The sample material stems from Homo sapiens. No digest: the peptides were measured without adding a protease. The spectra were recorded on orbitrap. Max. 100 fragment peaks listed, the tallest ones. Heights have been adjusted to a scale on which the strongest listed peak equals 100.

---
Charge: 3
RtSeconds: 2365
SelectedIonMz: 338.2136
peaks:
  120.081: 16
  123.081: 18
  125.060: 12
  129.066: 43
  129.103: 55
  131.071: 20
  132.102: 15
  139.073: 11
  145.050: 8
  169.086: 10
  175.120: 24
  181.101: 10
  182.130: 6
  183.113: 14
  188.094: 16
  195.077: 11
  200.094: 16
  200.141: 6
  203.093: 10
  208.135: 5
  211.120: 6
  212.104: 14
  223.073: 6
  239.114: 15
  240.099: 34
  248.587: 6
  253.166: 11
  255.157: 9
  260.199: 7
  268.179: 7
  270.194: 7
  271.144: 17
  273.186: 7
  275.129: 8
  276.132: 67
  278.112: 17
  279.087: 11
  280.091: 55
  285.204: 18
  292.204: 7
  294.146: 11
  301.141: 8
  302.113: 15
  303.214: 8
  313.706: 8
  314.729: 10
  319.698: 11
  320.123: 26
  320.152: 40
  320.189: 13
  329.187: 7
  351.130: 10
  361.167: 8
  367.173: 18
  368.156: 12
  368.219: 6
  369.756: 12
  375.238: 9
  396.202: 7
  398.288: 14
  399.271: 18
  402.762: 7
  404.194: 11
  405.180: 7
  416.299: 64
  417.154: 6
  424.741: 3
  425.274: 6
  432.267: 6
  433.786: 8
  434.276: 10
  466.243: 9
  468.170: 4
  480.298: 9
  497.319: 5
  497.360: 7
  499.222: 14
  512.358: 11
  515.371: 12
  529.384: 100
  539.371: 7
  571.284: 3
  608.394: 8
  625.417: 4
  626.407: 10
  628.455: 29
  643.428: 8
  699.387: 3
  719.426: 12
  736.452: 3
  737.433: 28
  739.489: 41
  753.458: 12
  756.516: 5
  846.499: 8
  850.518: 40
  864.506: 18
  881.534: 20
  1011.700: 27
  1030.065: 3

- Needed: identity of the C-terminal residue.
  Leucine or isoleucine (L/I)

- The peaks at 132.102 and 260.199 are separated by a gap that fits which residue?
  The difference is 128.097, which corresponds to lysine (K), residue mass 128.095.

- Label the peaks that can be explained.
  y1+ 132.102; y3-NH3++ 200.141; b2-H2O+ 239.114; b2-NH3+ 240.099; y2+ 260.199; y5++ 314.729; b3-H2O+ 367.173; b3-NH3+ 368.156; b6-H2O++ 368.219; y3-H2O+ 398.288; y3-NH3+ 399.271; y3+ 416.299; b7-H2O++ 432.267; y7-NH3++ 434.276; b4-H2O+ 466.243; internal-QVIR 497.319; internal-VIRK 497.360; y4-NH3+ 512.358; y4+ 529.384; y5+ 628.455; y6-NH3+ 739.489; y6+ 756.516; b7-NH3+ 864.506; b7+ 881.534

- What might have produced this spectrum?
  QQQVIRKI
Conf.: 0.99
Other possibilities: none close